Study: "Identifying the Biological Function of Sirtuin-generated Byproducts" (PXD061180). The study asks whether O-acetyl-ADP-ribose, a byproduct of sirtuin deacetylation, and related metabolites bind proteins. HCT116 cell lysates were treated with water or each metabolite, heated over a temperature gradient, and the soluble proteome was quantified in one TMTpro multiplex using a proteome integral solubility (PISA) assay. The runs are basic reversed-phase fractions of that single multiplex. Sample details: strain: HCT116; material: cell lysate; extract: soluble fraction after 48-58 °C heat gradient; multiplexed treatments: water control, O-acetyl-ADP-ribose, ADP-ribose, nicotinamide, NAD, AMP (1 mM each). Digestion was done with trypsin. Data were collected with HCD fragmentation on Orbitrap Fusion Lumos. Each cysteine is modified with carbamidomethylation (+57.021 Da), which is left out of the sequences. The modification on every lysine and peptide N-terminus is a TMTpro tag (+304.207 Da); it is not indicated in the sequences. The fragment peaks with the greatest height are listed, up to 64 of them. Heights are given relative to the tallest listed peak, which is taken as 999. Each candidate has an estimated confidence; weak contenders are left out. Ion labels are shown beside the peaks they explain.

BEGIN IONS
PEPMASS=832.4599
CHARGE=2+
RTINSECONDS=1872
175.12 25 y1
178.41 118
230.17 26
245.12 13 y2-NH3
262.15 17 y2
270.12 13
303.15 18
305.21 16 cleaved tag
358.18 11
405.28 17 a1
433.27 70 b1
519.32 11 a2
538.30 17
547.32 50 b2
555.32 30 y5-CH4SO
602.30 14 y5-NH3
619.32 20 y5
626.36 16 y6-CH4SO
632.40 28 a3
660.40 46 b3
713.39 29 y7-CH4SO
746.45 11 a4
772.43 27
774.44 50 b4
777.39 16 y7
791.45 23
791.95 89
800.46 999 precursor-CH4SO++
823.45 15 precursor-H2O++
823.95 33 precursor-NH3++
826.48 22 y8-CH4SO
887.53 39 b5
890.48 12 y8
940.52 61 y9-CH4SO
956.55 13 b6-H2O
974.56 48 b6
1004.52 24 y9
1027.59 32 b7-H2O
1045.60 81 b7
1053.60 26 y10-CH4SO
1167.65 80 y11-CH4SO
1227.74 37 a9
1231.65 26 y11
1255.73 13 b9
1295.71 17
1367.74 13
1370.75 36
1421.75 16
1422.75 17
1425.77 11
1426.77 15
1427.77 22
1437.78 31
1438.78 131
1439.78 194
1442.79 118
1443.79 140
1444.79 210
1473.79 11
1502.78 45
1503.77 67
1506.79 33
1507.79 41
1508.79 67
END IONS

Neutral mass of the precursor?
It comes to 1662.905 Da, via (m/z − 1.00728) × 2.

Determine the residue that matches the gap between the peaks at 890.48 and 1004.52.
They sit 114.04 apart, and that matches asparagine (N) (residue mass 114.04).

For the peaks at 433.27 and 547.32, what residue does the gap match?
The gap comes to 114.05. The residue that fits is asparagine (N), residue mass 114.04.

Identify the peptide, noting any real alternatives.
QNINLSAPIM(+15.99)SR
Confidence: 0.99